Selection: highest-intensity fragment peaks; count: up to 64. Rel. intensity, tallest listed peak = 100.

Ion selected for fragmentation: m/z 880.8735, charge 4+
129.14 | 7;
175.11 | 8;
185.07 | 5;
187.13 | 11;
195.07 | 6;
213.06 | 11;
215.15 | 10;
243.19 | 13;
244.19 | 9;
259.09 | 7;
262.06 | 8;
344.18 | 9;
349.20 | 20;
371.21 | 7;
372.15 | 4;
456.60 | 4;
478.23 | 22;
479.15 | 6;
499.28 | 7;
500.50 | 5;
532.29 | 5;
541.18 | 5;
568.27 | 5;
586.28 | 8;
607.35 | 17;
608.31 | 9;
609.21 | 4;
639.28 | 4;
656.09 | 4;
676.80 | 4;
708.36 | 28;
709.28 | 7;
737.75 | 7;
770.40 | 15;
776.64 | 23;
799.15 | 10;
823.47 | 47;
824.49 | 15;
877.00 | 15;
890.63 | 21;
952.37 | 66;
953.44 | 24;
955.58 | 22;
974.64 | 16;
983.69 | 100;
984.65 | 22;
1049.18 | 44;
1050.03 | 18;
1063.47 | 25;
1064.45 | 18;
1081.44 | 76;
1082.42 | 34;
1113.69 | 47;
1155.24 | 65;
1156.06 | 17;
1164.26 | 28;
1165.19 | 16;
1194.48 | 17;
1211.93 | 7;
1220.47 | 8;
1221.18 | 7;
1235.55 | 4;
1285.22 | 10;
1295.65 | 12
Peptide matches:
* AAIDKSYDKPMVDDDDEGMETLEEDTEESSR: confident
Elemental formula: C142H222N36O64S2
Calculated monoisotopic mass: 3519.4665 Da
Matched intensity: 73%
Cleavages seen: 17 of 30
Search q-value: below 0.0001
Protein match: Partitioning defective 3 homolog (Pard3, Q99NH2)
Protein's organism: Mus musculus
Order not shown by the fragments: A1-D4, Y7-D16, E17-G18
Identified fragments:
129.14 | 7 unassigned;
175.11 | 8 y(1)+;
185.07 | 5 unassigned;
187.13 | 11 unassigned;
195.07 | 6 unassigned;
213.06 | 11 unassigned;
215.15 | 10 unassigned;
243.19 | 13 unassigned;
244.19 | 9 unassigned;
259.09 | 7 unassigned;
262.06 | 8 y(2)+;
344.18 | 9 unassigned;
349.20 | 20 y(3)+;
371.21 | 7 b(4)+;
372.15 | 4 unassigned;
456.60 | 4 unassigned;
478.23 | 22 y(4)+;
479.15 | 6 y(4)+ isotope;
499.28 | 7 b(5)+;
500.50 | 5 unassigned;
532.29 | 5 unassigned;
541.18 | 5 y(9)++;
568.27 | 5 b(6)-H2O+;
586.28 | 8 b(6)+;
607.35 | 17 y(5)+;
608.31 | 9 unassigned;
609.21 | 4 unassigned;
639.28 | 4 unassigned;
656.09 | 4 unassigned;
676.80 | 4 unassigned;
708.36 | 28 y(6)+;
709.28 | 7 y(6)+ isotope;
737.75 | 7 unassigned;
770.40 | 15 unassigned;
776.64 | 23 b(21)+++;
799.15 | 10 unassigned;
823.47 | 47 y(7)+;
824.49 | 15 y(7)+ isotope;
877.00 | 15 unassigned;
890.63 | 21 b(16)++;
952.37 | 66 y(8)+;
953.44 | 24 y(8)+ isotope;
955.58 | 22 unassigned;
974.64 | 16 b(18)-H2O++ or b(9)-H2O+;
983.69 | 100 b(18)++;
984.65 | 22 unassigned;
1049.18 | 44 b(19)++;
1050.03 | 18 unassigned;
1063.47 | 25 y(9)-H2O+;
1064.45 | 18 unassigned;
1081.44 | 76 y(9)+;
1082.42 | 34 y(9)+ isotope;
1113.69 | 47 b(20)++;
1155.24 | 65 b(21)-H2O++;
1156.06 | 17 unassigned;
1164.26 | 28 b(21)++;
1165.19 | 16 unassigned;
1194.48 | 17 y(10)+;
1211.93 | 7 unassigned;
1220.47 | 8 b(22)++ or b(11)+;
1221.18 | 7 unassigned;
1235.55 | 4 unassigned;
1285.22 | 10 b(23)++;
1295.65 | 12 y(11)+

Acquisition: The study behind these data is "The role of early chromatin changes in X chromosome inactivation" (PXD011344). The biological source of the sample is Mus musculus. Recorded for this sample: strain: TX1072 female embryonic stem cell line or derived clone; material: embryonic stem cell nuclear extract; extract: anti-FLAG immunoprecipitation, on-bead digest. Protease: trypsin. For these measurements the instrument was Orbitrap Fusion and fragmentation was done by HCD. MS2 resolution: low (0.5 m/z tolerance).